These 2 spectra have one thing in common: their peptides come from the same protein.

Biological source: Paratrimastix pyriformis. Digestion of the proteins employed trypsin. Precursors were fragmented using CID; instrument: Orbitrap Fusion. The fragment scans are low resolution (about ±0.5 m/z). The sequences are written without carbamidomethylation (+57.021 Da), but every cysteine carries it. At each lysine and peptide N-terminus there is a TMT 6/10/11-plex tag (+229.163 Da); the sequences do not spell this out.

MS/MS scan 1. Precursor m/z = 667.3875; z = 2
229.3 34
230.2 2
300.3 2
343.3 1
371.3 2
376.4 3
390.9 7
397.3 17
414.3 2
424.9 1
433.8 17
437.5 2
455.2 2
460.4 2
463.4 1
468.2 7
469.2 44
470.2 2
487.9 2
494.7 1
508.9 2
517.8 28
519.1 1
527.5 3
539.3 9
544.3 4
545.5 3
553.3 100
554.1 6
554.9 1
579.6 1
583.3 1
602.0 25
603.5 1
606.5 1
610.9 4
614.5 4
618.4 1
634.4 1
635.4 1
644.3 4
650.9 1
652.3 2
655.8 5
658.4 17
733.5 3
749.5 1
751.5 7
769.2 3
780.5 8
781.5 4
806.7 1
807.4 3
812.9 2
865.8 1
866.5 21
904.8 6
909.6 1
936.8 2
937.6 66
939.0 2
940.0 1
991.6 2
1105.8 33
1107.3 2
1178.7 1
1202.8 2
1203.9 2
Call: LALSHDAPAPL [very high]
Explained peaks: 229.3 (y(2)); 376.4 (b(5) 2+); 397.3 (y(4)); 414.3 (b(2)); 433.8 (b(6) 2+); 468.2 (y(5)); 469.2 (b(7) 2+); 517.8 (b(8) 2+); 527.5 (b(3)); 553.3 (b(9) 2+); 602.0 (b(10) 2+); 614.5 (b(4)); 658.4 (parent-H2O 2+); 733.5 (b(5)-H2O); 751.5 (b(5)); 807.4 (y(8)); 866.5 (b(6)); 937.6 (b(7)); 1105.8 (b(9)); 1202.8 (b(10)); 1203.9 (b(10) iso1)

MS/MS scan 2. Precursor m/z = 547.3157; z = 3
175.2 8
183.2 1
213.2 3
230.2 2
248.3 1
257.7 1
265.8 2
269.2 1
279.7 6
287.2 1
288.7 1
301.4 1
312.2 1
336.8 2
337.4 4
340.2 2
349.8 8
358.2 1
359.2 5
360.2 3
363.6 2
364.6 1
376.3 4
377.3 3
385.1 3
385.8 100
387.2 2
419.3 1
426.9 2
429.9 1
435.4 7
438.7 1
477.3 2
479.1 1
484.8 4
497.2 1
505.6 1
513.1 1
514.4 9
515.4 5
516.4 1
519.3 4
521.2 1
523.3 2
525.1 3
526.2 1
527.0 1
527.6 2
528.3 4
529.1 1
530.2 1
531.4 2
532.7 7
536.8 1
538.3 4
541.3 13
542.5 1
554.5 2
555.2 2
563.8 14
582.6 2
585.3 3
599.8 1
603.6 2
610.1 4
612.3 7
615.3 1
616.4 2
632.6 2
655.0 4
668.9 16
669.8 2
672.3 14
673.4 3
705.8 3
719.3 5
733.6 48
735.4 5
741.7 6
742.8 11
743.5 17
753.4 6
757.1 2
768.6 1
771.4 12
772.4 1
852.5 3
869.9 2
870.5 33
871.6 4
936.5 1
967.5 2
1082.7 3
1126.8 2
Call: ATRPDVVSAPIER [very high]
Explained peaks: 175.2 (y(1)); 279.7 (b(3) 2+); 336.8 (y(6) 2+); 385.8 (b(5) 2+); 435.4 (b(6) 2+); 514.4 (y(4)); 528.3 (b(8) 2+); 563.8 (b(9) 2+); 585.3 (y(5)); 612.3 (b(10) 2+); 668.9 (b(11) 2+); 672.3 (y(6)); 673.4 (y(6) iso1); 733.6 (b(12) 2+); 771.4 (y(7)); 772.4 (y(7) iso1); 870.5 (y(8)); 871.6 (y(8) iso1); 1082.7 (y(10)); 1126.8 (b(9))

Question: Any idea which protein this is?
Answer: Ubiquitinconjugating enzyme subfamily protein (PAPYR_6789, A0ABQ8UK41).

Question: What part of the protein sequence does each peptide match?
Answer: LALSHDAPAPL (613-623), ATRPDVVSAPIER (1105-1117).

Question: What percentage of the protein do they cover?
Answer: 24 of 1479 amino acid residues (2%).